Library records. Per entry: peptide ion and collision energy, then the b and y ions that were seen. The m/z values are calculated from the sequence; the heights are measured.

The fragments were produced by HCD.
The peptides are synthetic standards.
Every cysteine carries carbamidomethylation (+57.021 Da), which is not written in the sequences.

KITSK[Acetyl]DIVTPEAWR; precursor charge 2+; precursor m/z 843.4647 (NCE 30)
    "1557.827","125" = y13
    "1444.743","800" = y12
    "1343.695","438" = y11
    "1325.731","38" = b12
    "1256.663","250" = y10
    "1254.694","38" = b11
    "1086.558","737" = y9
    "1028.599","250" = b9
    "971.531","600" = y8
    "927.551","237" = b8
    "858.447","863" = y7
    "828.483","275" = b7
    "759.378","1000" = y6
    "715.398","350" = b6
    "658.331","913" = y5
    "600.372","175" = b5
    "561.278","38" = y4
    "432.235","288" = y3
    "430.266","75" = b4
    "361.198","50" = y2
    "343.234","138" = b3
    "242.186","213" = b2
    "175.119","237" = y1

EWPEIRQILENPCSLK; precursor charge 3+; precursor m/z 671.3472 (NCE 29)
    "1073.566","10" = y9
    "960.482","60" = y8
    "848.956","1000" = y14++
    "847.398","110" = y7
    "800.430","90" = y13++
    "735.909","110" = y12++
    "718.355","70" = y6
    "679.366","60" = y11++
    "604.312","110" = y5
    "507.260","30" = y4
    "347.229","40" = y3
    "316.129","60" = b2
    "302.660","20" = y5++
    "260.197","20" = y2
    "147.113","80" = y1

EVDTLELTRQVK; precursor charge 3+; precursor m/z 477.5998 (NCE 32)
    "1057.552","35" = b9
    "986.599","71" = y8
    "873.515","376" = y7
    "744.473","306" = y6
    "651.375","35" = y11++
    "631.389","224" = y5
    "601.841","1000" = y10++
    "544.327","459" = y9++
    "530.341","59" = y4
    "493.803","635" = y8++
    "437.261","435" = y7++
    "374.240","24" = y3
    "372.740","165" = y6++
    "316.198","35" = y5++
    "246.181","35" = y2
    "229.118","35" = b2
    "147.113","165" = y1

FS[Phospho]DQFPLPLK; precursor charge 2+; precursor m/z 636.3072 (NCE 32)
    "957.540","100" = y8
    "842.513","90" = y7
    "714.455","260" = y6
    "567.386","600" = y5
    "470.334","90" = y4
    "357.250","1000" = y3
    "260.197","80" = y2
    "147.113","210" = y1

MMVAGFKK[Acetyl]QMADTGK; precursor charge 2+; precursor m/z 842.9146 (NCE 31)
    "1422.741","180" = y13
    "1380.647","150" = b12
    "1323.673","360" = y12
    "1252.635","530" = y11
    "1195.614","190" = y10
    "1063.543","50" = b9
    "1048.546","280" = y9
    "935.484","80" = b8
    "920.451","430" = y8
    "777.394","180" = y14++
    "711.874","330" = y13++
    "662.340","350" = y12++
    "626.821","190" = y11++
    "622.286","80" = y6
    "524.776","80" = y9++
    "491.246","170" = y5
    "490.215","40" = b5
    "420.209","160" = y4
    "362.157","330" = b3
    "305.182","560" = y3
    "263.088","1000" = b2
    "204.134","300" = y2
    "147.113","250" = y1

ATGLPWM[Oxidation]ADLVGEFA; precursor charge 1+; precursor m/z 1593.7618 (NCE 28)
    "1522.725","20" = y14
    "1504.714","250" = b14
    "1421.677","110" = y13
    "1364.656","50" = y12
    "1357.646","400" = b13
    "1251.571","1000" = y11
    "1228.603","150" = b12
    "1171.582","980" = b11
    "1072.513","500" = b10
    "968.439","80" = y9
    "959.429","320" = b9
    "844.402","240" = b8
    "821.404","20" = y8
    "773.365","240" = b7
    "750.367","10" = y7
    "635.340","20" = y6
    "626.330","50" = b6
    "522.256","10" = y5
    "440.250","20" = b5
    "343.198","20" = b4

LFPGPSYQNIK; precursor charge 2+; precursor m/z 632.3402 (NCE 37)
    "1003.521","430" = y9
    "906.468","1000" = y8
    "890.441","20" = b8
    "849.446","510" = y7
    "762.382","40" = b7
    "752.394","520" = y6
    "665.362","310" = y5
    "502.264","330" = y9++
    "453.738","80" = y8++
    "425.227","690" = y7++
    "374.240","210" = y3
    "261.160","120" = b2
    "260.197","80" = y2
    "147.113","230" = y1

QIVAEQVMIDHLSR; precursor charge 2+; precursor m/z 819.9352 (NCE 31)
    "1397.721","742" = y12
    "1298.652","952" = y11
    "1227.615","484" = y10
    "1098.572","613" = y9
    "970.514","758" = y8
    "871.445","1000" = y7
    "740.405","516" = y6
    "699.364","419" = y12++
    "669.357","65" = b6
    "649.830","177" = y11++
    "627.321","500" = y5
    "512.294","774" = y4
    "412.255","81" = b4
    "375.235","177" = y3
    "341.218","387" = b3
    "262.151","81" = y2
    "242.150","677" = b2
    "175.119","306" = y1

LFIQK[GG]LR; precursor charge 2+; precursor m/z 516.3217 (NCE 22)
    "918.552","90" = y6
    "857.524","60" = b6
    "771.484","1000" = y5
    "744.440","90" = b5
    "658.399","660" = y4
    "530.341","280" = y3
    "502.302","60" = b4
    "459.780","250" = y6++
    "386.245","530" = y5++
    "374.244","130" = b3
    "329.703","20" = y4++
    "288.203","130" = y2
    "261.160","720" = b2
    "175.119","90" = y1